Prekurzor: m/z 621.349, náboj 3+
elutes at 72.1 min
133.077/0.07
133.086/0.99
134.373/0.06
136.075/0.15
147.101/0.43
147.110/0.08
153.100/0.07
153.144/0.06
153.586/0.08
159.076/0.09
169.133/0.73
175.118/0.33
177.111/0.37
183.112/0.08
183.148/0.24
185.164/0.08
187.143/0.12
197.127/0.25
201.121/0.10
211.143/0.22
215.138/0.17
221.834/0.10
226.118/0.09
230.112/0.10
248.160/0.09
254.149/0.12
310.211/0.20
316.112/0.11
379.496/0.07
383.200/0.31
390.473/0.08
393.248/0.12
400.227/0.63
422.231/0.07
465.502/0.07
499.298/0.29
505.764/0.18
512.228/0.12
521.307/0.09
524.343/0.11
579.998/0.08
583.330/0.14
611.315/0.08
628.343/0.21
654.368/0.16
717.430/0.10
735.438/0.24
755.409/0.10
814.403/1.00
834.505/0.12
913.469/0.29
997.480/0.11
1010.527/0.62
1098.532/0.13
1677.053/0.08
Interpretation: AGTPIVTLVPVGEEVPQR
Conf.: highly likely
Next best: n/a
PTMs: none; Chemical formula: C83H140N22O26; Calculated mass: 1861.0309 Da; Intensity explained: 64%; Cleavages seen: 8 of 17; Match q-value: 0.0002; Residues whose order the peaks leave open: A1-T3, P4-V9, G12-E13, P16-Q17
Fragment ions: 159.076 [internal-GT]; 169.133 [internal-VP-CO]; 175.118 [y1]; 183.112 [internal-VT-H2O]; 183.148 [internal-PI-CO]; 187.143 [internal-TL-CO]; 197.127 [internal-VP]; 201.121 [internal-VT]; 211.143 [internal-PI]; 215.138 [internal-TL]; 226.118 [internal-PQ]; 230.112 [b3]; 254.149 [internal-PVG]; 310.211 [internal-PIV]; 316.112 [internal-GEE]; 383.200 [y3-NH3]; 400.227 [y3]; 499.298 [y4]; 505.764 [y9²⁺]; 521.307 [b6-H2O]; 524.343 [internal-PIVTL]; 611.315 [y5-NH3]; 628.343 [y5]; 735.438 [b8-H2O]; 814.403 [y7]; 834.505 [b9-H2O]; 913.469 [y8]; 1010.527 [y9]

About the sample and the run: Organism of origin: Nitrospira moscoviensis. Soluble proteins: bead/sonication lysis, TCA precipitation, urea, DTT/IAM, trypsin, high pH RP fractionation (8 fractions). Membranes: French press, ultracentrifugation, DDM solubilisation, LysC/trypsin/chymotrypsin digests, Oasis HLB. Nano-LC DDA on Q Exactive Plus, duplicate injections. Sample conditions: run type: fraction series; strain: M-1; genome: NZ_CP011801.1; material: cells; medium: NOB mineral salts medium with nitrite; setting: membrane bioreactor, steady state; extract: soluble protein fraction, high pH reversed-phase fractionated; fraction: high pH fraction 5. Cleavage enzyme: trypsin.